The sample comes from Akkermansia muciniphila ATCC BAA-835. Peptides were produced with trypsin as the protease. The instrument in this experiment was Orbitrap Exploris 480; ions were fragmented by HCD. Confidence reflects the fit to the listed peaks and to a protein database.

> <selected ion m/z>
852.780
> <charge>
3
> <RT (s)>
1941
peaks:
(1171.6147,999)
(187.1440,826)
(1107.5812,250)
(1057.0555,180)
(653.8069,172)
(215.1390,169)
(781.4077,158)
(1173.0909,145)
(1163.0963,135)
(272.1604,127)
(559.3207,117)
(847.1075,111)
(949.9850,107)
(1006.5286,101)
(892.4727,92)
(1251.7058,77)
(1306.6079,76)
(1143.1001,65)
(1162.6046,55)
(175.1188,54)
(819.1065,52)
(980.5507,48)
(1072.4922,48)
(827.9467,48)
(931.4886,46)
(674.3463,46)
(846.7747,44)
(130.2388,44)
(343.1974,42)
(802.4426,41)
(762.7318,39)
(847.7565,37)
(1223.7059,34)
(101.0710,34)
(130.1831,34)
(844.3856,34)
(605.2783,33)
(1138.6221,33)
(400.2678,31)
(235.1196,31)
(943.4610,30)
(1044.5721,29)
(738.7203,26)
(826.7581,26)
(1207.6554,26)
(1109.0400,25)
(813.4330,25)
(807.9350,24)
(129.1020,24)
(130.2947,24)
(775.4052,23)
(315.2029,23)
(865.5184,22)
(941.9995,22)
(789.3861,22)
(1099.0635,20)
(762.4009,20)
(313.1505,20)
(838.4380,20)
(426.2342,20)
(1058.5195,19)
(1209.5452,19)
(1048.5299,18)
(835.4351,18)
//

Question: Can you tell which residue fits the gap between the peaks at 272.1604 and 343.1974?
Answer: For a gap of 71.0370, the match is alanine (A), with residue mass 71.0371.

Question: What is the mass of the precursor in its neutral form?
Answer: 2555.318 Da. Working: subtract the proton mass 1.00728 from the m/z, then multiply by 3.

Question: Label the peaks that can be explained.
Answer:
  175.1188 y1
  559.3207 y5
  674.3463 y6
  802.4426 y7
  931.4886 y8
  1044.5721 y9
  827.9467 y13(2+)
  892.4727 y14(2+)
  949.9850 y15(2+)
  1006.5286 y16(2+)
  1057.0555 y17(2+)
  1107.5812 y18(2+)
  1143.1001 y19(2+)
  762.4009 y19(3+)
  1171.6147 y20(2+)
  781.4077 y20(3+)
  819.1065 y21(3+)
  215.1390 b2
  272.1604 b3
  343.1974 b4
  813.4330 b14(2+)
  941.9995 b16(2+)
  1048.5299 y17-NH3(2+)
  1099.0635 y18-NH3(2+)
  1162.6046 y20-H2O(2+)
  1163.0963 y20-NH3(2+)
  426.2342 b5-H2O
  187.1440 a2
  315.2029 a4
  846.7747 p-H2O(3+)
  847.1075 p-NH3(3+)
  762.7318 y19(3+) M+1

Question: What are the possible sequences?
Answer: {"TIGATTLDEYRKYIEKDAALER": "firm"}